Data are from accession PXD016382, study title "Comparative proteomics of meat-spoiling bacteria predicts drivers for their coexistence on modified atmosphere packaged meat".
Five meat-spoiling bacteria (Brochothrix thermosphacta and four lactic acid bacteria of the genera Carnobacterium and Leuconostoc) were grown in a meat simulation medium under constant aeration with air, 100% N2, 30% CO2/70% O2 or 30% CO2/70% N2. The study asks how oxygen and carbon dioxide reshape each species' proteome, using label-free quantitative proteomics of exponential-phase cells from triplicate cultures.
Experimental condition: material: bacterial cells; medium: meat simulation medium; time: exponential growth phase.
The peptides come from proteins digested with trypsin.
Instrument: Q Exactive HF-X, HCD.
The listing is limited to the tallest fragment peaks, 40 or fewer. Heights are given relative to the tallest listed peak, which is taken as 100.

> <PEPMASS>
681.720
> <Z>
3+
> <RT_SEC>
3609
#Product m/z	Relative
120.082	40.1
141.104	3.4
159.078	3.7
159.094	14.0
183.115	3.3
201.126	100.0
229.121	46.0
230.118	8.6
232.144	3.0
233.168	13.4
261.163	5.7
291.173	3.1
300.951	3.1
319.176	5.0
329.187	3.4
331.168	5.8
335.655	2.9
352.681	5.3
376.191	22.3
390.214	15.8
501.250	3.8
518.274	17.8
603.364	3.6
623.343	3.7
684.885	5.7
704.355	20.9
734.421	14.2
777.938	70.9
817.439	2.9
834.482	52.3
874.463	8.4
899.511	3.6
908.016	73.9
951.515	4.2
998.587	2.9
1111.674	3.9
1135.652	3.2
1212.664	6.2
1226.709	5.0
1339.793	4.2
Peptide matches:
  DIFLSVRPGALGLWQASGR: 99%
Modified residues: none
Monoisotopic mass: 2042.1061 Da
Matched intensity: 91%
Backbone bonds with an ion: 13 of 18
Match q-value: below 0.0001
Order not shown by the fragments: D1-I2, P8-L11, G18-R19
Fragment annotation: 120.082 [immonium F] | 159.078 [internal-AS] | 159.094 [immonium W] | 201.126 [a2] | 229.121 [b2] | 232.144 [y2] | 233.168 [internal-IF-CO] | 261.163 [internal-IF] | 319.176 [y3] | 352.681 [y6^2+] | 376.191 [b3] | 390.214 [y4] | 501.250 [y5-NH3] | 518.274 [y5] | 684.885 [y13^2+] | 704.355 [y6] | 734.421 [y14^2+] | 777.938 [y15^2+] | 817.439 [y7] | 834.482 [y16^2+] | 874.463 [y8] | 899.511 [y17-NH3^2+] | 908.016 [y17^2+] | 1212.664 [y12] | 1226.709 [b12] | 1339.793 [b13]